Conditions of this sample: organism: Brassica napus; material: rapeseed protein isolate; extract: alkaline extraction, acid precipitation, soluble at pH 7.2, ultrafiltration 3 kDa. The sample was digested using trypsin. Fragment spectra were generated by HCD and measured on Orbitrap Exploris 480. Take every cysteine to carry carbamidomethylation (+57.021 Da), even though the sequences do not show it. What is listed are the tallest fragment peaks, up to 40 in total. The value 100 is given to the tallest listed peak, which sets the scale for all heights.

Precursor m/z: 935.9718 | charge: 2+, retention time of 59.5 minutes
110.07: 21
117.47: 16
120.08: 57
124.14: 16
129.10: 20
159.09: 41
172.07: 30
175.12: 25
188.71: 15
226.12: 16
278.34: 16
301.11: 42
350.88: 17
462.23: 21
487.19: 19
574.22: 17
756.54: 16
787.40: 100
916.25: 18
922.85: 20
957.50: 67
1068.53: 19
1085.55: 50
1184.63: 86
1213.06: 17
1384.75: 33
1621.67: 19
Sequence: NGEWSIVQGLPIDEASR (almost certain, 99%)
PTMs: none; Elemental formula: C81H127N23O28; Mass error: +3.7 ppm; Share of listed intensity explained: 66%; Bonds covered: 10 of 16; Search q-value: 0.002; Measured neutral mass: 1869.929 Da; Residues whose order the peaks leave open: N1-G2, G9-L10, P11-D13, E14-S16
Ion assignments:
159.09 W immonium
172.07 b2
175.12 y1
301.11 b3
462.23 y4
487.19 b4
574.22 b5
787.40 y7
957.50 y9
1068.53 y10-NH3
1085.55 y10
1184.63 y11
1384.75 y13